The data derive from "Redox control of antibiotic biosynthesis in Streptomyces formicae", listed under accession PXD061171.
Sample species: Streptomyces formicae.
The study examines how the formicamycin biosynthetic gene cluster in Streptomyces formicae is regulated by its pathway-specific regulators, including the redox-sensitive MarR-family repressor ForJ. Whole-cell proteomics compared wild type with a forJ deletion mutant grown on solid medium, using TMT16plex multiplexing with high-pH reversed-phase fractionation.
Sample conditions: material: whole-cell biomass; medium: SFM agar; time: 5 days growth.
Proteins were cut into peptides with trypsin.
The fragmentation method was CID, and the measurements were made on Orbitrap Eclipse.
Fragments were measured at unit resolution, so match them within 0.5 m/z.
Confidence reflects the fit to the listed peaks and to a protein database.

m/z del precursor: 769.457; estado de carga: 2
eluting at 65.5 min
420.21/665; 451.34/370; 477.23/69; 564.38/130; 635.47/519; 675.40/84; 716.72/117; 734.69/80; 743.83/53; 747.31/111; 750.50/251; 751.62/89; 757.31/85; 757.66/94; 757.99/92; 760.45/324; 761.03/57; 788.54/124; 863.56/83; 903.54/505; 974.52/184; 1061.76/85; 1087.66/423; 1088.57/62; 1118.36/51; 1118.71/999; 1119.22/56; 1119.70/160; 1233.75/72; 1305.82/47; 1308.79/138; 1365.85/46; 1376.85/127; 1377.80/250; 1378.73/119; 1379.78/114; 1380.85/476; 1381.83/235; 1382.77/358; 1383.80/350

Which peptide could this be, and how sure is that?
[+304.2071]-DGPTIDAIK[+304.2071], probability 99%

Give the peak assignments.
y1 = 451.34, y2 = 564.38, y3 = 635.47, y4 = 750.50, y5 = 863.56, y7 = 1061.76, y8 = 1118.71, b1 = 420.21, b2 = 477.23, b4 = 675.40, b5 = 788.54, b6 = 903.54, b7 = 974.52, b8 = 1087.66, precursor-H2O²⁺ = 760.45, y4+i = 751.62, b8+i = 1088.57

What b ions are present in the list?
b1, b2, b4, b5, b6, b7 and b8.